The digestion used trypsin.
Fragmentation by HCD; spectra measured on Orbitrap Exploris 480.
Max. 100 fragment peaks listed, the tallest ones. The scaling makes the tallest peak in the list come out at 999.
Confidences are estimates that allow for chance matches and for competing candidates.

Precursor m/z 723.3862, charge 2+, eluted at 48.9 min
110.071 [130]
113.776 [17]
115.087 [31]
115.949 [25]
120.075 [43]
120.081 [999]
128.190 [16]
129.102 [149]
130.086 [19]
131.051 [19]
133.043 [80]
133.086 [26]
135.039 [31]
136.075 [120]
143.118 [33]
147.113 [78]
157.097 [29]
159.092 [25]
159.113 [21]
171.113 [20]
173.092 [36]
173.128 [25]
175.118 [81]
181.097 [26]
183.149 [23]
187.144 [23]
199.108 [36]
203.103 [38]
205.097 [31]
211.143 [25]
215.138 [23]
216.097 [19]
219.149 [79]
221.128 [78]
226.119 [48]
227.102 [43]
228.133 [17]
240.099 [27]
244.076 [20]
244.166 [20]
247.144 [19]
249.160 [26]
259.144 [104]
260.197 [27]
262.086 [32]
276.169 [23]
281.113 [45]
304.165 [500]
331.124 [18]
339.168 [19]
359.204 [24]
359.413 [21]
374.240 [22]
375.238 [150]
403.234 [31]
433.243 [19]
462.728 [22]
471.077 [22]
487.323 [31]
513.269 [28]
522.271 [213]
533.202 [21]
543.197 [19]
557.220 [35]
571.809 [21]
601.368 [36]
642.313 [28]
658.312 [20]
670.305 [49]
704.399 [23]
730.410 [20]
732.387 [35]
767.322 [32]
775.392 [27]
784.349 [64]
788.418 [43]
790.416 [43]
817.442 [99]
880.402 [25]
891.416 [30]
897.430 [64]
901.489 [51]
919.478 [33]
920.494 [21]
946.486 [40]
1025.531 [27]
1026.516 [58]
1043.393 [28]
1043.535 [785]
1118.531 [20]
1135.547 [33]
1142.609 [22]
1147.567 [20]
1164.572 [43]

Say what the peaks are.
147.113 -> y1 +K, 260.197 -> y2 +I, 374.240 -> y3 +N, 487.323 -> y4 +L, 601.368 -> y5 +N, 730.410 -> y6 +E, 817.442 -> y7 +S, 946.486 -> y8 +E, 1043.535 -> y9 +P, 522.271 -> y9^2, 1142.609 -> y10 +V, 571.809 -> y10^2, 157.097 -> b2 +VG, 304.165 -> b3 +F, 403.234 -> b4 +V, 130.086 -> y1-NH3, 1025.531 -> y9-H2O, 1026.516 -> y9-NH3, 513.269 -> y9-H2O^2, 129.102 -> a2, 276.169 -> a3, 375.238 -> a4, 199.108 -> internal-PE-CO, 205.097 -> internal-GF, 219.149 -> internal-FV-CO, 227.102 -> internal-PE, 228.133 -> internal-NL, 247.144 -> internal-FV, 331.124 -> internal-SEN, 557.220 -> internal-PESEN, 670.305 -> internal-PESENL, 120.081 -> imm. F

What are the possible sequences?
VGFVPESENLNIK
Certainty: 99%

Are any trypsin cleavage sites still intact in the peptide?
No missed sites.

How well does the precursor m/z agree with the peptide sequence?
From the calculated m/z, 723.3854, an error of +1.1 ppm follows.

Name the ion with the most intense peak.
That's imm. F at m/z 120.081, in other words the immonium ion of phenylalanine.